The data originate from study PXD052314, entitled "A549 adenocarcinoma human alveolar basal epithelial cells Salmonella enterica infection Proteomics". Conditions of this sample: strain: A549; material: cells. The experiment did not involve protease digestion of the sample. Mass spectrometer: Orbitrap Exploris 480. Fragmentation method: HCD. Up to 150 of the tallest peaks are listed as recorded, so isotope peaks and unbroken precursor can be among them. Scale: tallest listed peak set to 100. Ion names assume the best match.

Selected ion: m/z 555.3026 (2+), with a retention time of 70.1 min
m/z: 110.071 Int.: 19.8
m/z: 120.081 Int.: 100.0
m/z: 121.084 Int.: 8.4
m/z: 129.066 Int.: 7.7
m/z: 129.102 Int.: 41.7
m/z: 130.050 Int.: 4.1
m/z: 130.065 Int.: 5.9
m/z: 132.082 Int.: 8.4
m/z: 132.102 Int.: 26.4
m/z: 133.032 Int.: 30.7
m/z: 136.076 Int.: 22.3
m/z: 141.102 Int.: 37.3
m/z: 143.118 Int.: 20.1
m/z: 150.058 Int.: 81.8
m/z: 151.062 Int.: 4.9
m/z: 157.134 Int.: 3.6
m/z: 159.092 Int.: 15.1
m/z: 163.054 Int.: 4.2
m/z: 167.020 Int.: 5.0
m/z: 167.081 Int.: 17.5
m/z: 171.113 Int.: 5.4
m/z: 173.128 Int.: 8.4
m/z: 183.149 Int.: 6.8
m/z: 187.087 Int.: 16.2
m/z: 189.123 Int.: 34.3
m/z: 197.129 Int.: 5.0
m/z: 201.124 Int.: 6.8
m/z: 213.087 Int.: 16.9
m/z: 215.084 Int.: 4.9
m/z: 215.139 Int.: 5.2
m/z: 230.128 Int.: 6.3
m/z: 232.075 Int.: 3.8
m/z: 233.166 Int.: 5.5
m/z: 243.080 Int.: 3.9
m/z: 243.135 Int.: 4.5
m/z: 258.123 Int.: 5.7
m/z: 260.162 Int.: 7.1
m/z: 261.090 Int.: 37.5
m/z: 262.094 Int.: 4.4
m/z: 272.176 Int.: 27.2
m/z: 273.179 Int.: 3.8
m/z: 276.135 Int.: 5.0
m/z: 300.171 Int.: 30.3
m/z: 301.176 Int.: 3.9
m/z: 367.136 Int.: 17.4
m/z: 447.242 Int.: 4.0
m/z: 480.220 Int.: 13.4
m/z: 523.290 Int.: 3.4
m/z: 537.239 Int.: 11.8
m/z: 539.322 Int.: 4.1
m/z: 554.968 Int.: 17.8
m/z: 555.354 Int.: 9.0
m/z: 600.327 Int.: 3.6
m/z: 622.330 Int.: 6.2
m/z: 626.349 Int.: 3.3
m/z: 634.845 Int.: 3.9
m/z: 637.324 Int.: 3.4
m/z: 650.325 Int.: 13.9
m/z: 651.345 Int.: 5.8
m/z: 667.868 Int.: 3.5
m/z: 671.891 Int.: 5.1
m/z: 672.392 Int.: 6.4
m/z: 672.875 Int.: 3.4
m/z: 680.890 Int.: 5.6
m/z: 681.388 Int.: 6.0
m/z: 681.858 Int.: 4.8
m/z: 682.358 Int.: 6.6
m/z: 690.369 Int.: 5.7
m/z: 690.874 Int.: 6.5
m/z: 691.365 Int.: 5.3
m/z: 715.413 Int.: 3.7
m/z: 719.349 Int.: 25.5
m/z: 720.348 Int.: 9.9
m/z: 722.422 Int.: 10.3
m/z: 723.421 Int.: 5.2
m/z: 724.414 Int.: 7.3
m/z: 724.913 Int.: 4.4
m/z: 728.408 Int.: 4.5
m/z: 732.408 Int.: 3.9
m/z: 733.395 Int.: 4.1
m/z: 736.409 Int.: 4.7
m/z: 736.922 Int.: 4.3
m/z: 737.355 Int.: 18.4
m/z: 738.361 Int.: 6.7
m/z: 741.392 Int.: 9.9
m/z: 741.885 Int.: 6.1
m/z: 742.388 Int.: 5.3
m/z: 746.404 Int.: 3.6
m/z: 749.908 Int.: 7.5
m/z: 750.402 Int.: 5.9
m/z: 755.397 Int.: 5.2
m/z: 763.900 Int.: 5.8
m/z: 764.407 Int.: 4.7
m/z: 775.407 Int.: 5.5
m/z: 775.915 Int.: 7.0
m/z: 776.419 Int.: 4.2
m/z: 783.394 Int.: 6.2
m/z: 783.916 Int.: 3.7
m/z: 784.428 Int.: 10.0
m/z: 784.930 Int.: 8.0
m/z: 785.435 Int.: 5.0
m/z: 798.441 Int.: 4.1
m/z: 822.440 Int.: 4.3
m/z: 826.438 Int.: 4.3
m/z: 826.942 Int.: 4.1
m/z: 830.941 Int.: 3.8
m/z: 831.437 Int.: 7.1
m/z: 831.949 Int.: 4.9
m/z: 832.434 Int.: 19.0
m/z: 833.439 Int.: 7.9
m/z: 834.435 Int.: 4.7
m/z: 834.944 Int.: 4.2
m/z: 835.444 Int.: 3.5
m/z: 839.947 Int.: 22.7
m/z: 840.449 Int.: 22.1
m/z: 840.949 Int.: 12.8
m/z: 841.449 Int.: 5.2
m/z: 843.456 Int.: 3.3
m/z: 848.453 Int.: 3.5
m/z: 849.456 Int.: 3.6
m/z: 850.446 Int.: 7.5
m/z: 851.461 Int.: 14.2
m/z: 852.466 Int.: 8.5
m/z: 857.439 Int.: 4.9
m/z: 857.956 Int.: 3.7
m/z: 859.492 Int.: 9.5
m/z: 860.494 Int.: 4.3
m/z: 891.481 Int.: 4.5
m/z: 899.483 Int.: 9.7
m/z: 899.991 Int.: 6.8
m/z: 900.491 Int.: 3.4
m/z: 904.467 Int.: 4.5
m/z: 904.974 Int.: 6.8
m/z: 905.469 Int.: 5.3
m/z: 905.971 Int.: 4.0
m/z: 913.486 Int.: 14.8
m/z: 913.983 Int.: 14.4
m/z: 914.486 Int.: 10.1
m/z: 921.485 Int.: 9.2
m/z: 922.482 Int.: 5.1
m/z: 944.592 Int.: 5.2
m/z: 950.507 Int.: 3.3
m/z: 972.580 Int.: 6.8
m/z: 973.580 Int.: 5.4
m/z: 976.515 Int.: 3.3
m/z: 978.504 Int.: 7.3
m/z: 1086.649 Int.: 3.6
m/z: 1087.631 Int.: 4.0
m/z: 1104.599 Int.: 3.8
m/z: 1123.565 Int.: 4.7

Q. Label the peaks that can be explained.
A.
- 132.102: y1
- 189.123: y2
- 260.162: y3
- 367.136: b3
- 480.220: b4
- 537.239: b5
- 650.325: b6
- 737.355: b7
- 850.446: b8
- 921.485: b9
- 978.504: b10
- 171.113: y2-H2O
- 719.349: b7-H2O
- 832.434: b8-H2O
- 904.467: b9-NH3
- 622.330: a6
- 950.507: a10
- 110.071: immonium H
- 720.348: b7-H2O M+1
- 738.361: b7 M+1
- 833.439: b8-H2O M+1
- 834.435: b8-H2O M+2
- 835.444: b8-H2O M+3
- 922.482: b9 M+1

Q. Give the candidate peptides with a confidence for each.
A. {"DNHIGISIAGL": "99%"}

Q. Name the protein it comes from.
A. Proteasome subunit alpha type-1 (PSMA1, P25786, Homo sapiens), residues 67 to 77.

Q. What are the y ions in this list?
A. y1, y2 and y3.

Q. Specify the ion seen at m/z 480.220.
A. m/z 480.220 represents b4, namely the first 4 residues (DNHI), charge 1+.